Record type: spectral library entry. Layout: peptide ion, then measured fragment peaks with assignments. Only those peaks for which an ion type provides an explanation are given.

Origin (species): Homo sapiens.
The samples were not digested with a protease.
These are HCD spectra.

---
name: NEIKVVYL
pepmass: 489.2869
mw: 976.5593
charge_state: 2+
peaks:
- [132.102, 49, "y1"]
- [136.076, 100, "immonium Y"]
- [216.097, 37, "a2"]
- [226.083, 13, "b2-18"]
- [244.093, 40, "b2"]
- [295.165, 49, "y2"]
- [327.239, 10, "internal-KVV"]
- [357.178, 20, "b3"]
- [440.323, 11, "internal-IKVV"]
- [468.246, 8, "b4-17"]
- [485.273, 7, "b4"]
- [566.323, 10, "b5-18"]
- [567.311, 10, "b5-17"]
- [584.342, 18, "b5"]
- [621.393, 10, "y5"]
- [666.390, 10, "b6-17"]
- [683.407, 28, "b6"]
- [734.483, 14, "y6"]
Est. probability: 0.99

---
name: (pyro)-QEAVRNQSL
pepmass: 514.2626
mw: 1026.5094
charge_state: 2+
peaks:
- [132.102, 58, "y1"]
- [143.118, 62, "internal-AV-28"]
- [171.113, 26, "internal-AV"]
- [201.123, 29, "y2-18"]
- [213.087, 10, "a2"]
- [219.135, 51, "y2"]
- [241.082, 24, "b2"]
- [284.125, 12, "a3"]
- [312.119, 35, "b3"]
- [383.194, 32, "a4"]
- [399.212, 24, "internal-RNQ"]
- [405.200, 22, "b7^2"]
- [411.187, 17, "b4"]
- [440.207, 13, "b8-17^2"]
- [567.295, 30, "b5"]
- [600.307, 37, "y5-17"]
- [617.338, 61, "y5"]
- [681.334, 51, "b6"]
- [716.414, 23, "y6"]
- [781.398, 44, "a7"]
- [787.437, 12, "y7"]
- [809.392, 100, "b7"]
- [878.408, 17, "b8-18"]
- [879.406, 26, "b8-17"]
Est. probability: 0.99